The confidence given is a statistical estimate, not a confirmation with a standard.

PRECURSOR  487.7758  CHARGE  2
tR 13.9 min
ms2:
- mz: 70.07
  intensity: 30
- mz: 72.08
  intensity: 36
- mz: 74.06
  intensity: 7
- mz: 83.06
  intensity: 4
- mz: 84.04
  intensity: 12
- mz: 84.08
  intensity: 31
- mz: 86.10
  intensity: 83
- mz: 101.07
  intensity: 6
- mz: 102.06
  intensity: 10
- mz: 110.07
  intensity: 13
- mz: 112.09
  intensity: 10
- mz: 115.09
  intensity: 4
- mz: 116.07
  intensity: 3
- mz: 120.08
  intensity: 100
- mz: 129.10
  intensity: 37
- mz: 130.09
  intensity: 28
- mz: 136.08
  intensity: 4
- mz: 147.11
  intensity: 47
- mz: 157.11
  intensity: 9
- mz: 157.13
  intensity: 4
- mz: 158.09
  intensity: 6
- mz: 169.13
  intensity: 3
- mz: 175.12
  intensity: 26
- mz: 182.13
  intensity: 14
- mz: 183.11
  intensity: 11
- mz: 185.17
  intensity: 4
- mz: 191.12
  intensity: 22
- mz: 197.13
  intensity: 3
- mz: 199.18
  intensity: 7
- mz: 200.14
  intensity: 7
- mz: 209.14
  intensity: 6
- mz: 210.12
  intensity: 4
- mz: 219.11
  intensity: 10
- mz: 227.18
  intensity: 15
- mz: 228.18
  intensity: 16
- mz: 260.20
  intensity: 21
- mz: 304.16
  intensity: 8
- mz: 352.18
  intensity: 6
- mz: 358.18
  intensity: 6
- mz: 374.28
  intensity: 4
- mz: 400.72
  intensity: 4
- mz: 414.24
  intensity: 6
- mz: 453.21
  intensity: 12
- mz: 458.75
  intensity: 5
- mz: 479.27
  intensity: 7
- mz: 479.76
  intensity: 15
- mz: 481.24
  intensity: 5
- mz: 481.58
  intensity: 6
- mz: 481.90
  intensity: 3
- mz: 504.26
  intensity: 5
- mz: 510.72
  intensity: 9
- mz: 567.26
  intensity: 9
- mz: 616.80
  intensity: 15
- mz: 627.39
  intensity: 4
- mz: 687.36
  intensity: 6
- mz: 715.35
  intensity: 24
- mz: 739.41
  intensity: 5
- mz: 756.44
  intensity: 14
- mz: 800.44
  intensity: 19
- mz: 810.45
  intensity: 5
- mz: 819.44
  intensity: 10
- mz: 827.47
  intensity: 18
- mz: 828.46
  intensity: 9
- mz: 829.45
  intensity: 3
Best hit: FAERPNIK [0.99]
Modifications: none
Elemental formula: C44H71N13O12
Theoretical neutral mass: 973.5345 Da
Share of listed intensity explained: 60%
Measured neutral mass: 973.537 Da
Order not fixed by the main ion series: P5-N6
Marked peaks: 147.11 (y1) | 260.20 (y2) | 627.39 (y5) | 756.44 (y6) | 827.47 (y7) | 414.24 (y7++) | 219.11 (b2) | 504.26 (b4) | 715.35 (b6) | 358.18 (b6++) | 129.10 (y1-H2O) | 130.09 (y1-NH3) | 739.41 (y6-NH3) | 810.45 (y7-NH3) | 191.12 (a2) | 687.36 (a6) | 479.27 (precursor-NH3++) | 70.07 (Imm-P) | 84.04 (Imm-E-H2O) | 84.08 (Imm-K-NH3) | 86.10 (Imm-L/I) | 102.06 (Imm-E) | 112.09 (Imm-R-NH3) | 120.08 (Imm-F)

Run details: Enzymatic digestion was performed using trypsin. The peptide ions were fragmented by HCD.